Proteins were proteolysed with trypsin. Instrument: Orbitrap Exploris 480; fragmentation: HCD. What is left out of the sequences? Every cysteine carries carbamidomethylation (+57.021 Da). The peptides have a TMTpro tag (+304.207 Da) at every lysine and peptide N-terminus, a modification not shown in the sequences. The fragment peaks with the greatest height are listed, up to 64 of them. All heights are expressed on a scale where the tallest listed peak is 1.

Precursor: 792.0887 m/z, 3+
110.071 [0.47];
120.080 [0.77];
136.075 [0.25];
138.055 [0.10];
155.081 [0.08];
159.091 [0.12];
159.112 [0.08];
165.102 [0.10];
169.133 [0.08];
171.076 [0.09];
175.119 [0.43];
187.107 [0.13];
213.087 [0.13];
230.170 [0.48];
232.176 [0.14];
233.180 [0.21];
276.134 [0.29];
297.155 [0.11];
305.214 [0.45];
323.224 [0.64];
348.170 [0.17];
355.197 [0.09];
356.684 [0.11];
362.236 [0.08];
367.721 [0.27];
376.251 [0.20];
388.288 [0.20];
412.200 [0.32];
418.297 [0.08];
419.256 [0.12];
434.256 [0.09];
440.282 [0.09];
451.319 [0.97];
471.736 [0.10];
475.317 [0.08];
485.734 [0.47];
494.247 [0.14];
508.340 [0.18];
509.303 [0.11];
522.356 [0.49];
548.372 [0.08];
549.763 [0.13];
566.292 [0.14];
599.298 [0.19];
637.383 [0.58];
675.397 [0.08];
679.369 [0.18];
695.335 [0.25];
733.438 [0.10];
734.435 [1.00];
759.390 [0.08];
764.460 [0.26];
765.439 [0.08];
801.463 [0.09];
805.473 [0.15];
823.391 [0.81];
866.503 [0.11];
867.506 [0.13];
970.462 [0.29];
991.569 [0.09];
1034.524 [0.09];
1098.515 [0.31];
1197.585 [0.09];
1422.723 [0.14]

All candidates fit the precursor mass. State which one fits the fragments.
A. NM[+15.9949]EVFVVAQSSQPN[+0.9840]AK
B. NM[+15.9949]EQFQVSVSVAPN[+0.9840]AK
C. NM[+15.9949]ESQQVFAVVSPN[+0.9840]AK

The answer is B, NM[+15.9949]EQFQVSVSVAPN[+0.9840]AK. b and y ions matched in the spectrum: 8 for A, 14 for B and 8 for C.

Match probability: 0.99
Annotated peaks: 734.435 (y4), 451.319 (y1), 823.391 (b4), 120.080 (immonium F), 637.383 (y3), 522.356 (y2), 305.214 (intact tag), 1098.515 (b6), 276.134 (int. QF), 970.462 (b5), 367.721 (y4(2+)), 695.335 (b3), 805.473 (y5), 566.292 (b2), 213.087 (int. PN[+0.9840]), 187.107 (int. VS), 419.256 (b1), 1034.524 (b6-CH4SO), 355.197 (int. SVAP), 991.569 (y7), 1197.585 (b7), 759.390 (b4-CH4SO), 159.112 (int. VS-CO)